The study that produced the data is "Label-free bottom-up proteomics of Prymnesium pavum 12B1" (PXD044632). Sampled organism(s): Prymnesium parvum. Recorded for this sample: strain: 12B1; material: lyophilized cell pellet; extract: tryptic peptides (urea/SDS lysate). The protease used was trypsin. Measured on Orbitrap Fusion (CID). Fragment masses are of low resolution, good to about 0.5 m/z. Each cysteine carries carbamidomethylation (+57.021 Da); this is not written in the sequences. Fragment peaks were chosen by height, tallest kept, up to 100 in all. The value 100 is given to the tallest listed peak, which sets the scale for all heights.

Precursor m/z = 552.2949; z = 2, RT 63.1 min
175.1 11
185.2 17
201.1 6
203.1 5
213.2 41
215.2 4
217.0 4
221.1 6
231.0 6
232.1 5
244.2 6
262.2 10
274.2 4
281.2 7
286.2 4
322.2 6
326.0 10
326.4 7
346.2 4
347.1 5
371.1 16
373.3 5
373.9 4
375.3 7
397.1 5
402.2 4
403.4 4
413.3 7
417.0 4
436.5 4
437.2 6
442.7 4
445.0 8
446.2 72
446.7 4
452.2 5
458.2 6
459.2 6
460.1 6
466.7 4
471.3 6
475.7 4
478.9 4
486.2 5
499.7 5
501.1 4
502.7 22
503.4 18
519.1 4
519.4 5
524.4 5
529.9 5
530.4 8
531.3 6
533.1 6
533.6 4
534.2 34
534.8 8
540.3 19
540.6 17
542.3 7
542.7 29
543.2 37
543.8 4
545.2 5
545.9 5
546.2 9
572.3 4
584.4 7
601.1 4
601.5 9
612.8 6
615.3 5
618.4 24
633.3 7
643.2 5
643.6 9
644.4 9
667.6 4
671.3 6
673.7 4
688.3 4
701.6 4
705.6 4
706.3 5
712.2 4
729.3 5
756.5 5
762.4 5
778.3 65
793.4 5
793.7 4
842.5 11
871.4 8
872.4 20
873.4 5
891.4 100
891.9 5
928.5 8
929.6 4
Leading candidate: VLLCDQLSR
ID confidence: secure, 99%
Close rivals: none
PTMs: only the fixed ones
Chemical formula: C46H82N14O15S
Error: -4.7 ppm
Bonds covered: 8 of 8
Source protein: Uncharacterized protein (AB1Y20_017598, A0AB34JKP4)
Organism: Prymnesium parvum
Observed mass: 1102.575 Da
Peaks accounted for:
891.4,y7
446.2,y7^2+
778.3,y6
213.2,b2
543.2,prec-18^2+
618.4,y5
502.7,y8^2+
503.4,y4
185.2,a2
842.5,b7
175.1,y1
262.2,y2
326.0,b3
601.5,b5
375.3,y3